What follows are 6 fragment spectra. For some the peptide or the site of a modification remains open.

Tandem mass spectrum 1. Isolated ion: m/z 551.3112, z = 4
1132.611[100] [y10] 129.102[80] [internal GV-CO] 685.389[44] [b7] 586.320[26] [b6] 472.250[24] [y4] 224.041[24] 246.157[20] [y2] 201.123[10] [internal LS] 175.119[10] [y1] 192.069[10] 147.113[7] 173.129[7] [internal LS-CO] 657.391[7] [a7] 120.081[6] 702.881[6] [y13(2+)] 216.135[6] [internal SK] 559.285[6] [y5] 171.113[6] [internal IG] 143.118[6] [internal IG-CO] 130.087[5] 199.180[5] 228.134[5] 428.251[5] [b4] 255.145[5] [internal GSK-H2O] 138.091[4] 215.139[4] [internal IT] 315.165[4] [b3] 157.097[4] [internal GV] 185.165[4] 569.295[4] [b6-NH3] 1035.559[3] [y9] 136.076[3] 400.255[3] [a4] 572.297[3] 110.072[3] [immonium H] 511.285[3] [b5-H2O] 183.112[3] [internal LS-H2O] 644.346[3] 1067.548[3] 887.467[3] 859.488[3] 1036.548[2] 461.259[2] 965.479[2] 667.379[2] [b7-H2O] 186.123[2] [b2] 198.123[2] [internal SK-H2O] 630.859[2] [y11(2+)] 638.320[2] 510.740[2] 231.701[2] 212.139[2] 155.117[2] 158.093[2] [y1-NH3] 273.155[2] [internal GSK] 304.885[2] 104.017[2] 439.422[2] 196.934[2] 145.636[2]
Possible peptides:
1. KGEITGVIGSKPPH[+15.9949]ILSPEAR, low
2. KGEITGVIGSKPP[+15.9949]HILSPEAR, very low

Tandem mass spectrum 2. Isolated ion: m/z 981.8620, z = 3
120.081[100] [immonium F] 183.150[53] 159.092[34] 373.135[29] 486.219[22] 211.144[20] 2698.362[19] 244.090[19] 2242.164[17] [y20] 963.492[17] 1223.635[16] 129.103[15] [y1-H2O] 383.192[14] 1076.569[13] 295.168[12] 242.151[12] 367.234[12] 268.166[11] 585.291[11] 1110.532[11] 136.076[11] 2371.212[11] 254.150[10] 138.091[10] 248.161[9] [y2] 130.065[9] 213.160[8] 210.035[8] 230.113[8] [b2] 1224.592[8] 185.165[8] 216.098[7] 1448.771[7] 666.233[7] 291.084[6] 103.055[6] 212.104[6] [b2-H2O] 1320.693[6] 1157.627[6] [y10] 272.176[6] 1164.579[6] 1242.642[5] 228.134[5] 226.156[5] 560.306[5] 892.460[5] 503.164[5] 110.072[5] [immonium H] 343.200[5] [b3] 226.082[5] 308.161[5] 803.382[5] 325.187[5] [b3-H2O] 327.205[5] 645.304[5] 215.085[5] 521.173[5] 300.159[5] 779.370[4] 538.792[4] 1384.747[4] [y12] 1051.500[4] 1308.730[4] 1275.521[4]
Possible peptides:
1. QTLLNMTSLSINEINIHIVGIQFDTK at M+1, low

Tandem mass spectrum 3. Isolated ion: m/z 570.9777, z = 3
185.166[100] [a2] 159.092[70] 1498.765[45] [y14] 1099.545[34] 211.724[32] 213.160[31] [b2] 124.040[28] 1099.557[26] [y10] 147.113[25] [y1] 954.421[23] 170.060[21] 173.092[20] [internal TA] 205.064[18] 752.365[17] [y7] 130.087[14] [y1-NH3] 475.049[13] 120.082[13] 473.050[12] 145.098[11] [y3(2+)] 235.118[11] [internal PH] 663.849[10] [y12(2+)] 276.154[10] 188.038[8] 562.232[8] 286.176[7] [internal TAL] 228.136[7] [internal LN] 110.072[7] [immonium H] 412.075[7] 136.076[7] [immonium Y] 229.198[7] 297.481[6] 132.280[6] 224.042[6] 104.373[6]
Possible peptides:
1. LVTALNPHIGYENAAK, high
Bond coverage: 6 of 15 | Stretches of unproven order: L1-V2, T3-A4, L5-N6, P7-I9, G10-N13

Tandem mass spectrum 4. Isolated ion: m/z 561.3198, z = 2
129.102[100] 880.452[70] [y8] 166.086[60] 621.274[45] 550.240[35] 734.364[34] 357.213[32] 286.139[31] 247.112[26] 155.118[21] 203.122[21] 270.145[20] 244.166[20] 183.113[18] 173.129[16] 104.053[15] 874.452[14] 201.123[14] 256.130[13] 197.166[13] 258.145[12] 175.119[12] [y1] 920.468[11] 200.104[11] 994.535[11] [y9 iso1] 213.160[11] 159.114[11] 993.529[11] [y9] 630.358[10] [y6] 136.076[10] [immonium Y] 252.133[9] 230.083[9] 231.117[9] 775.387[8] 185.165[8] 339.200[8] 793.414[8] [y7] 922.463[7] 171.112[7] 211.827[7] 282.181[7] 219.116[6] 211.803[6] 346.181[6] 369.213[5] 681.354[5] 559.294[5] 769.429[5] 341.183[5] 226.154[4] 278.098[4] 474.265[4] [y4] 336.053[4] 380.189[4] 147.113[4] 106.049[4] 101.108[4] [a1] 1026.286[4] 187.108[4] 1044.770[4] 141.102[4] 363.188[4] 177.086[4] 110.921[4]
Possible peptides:
1. KISYGVGVE[+14.0157]R, low

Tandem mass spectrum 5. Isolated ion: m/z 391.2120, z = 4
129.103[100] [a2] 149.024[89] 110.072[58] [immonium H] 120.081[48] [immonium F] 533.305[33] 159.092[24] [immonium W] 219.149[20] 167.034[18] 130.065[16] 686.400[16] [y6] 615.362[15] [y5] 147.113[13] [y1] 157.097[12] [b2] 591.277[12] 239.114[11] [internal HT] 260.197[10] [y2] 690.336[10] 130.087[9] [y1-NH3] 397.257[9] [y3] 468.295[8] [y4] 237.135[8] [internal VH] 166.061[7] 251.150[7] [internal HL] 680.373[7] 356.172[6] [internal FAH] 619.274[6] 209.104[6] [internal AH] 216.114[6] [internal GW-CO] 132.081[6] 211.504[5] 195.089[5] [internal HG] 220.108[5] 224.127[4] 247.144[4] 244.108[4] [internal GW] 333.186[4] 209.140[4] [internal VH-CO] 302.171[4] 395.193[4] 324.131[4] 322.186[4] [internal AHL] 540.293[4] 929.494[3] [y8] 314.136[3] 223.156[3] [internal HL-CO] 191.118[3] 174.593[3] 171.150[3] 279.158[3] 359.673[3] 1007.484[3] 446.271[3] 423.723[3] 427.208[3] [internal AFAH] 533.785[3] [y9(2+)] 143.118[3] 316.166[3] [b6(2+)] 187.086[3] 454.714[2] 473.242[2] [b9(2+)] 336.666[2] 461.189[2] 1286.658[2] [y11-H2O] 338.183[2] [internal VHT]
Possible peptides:
1. GVVHTHGWAFAHLK at M+2, very high
Bond coverage: 9 of 13 | Stretches of unproven order: G1-V2, V3-T5, G7-W8

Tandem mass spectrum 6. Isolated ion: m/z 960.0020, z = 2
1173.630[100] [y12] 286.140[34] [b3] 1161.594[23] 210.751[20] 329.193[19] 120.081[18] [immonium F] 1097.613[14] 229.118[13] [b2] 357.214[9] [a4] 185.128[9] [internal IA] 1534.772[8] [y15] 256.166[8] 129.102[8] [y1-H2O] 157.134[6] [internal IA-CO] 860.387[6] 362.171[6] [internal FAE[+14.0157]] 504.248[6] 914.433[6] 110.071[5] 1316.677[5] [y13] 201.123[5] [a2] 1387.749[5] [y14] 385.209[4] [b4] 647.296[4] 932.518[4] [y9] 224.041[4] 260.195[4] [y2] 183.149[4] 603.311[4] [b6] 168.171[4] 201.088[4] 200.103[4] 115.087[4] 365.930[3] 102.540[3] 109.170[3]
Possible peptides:
1. VEGVFAE[+14.0157]PGSC[+71.0371]ASIAGVLK, low

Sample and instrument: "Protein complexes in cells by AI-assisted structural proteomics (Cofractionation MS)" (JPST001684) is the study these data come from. The biological source of the sample is Bacillus subtilis subsp. subtilis str. 168. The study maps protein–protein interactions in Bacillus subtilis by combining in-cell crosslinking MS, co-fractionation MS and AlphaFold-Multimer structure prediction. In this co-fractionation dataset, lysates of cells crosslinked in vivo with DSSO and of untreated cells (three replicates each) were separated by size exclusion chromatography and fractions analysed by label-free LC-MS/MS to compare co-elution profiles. Cleaved with trypsin. The measurements were made on Q Exactive.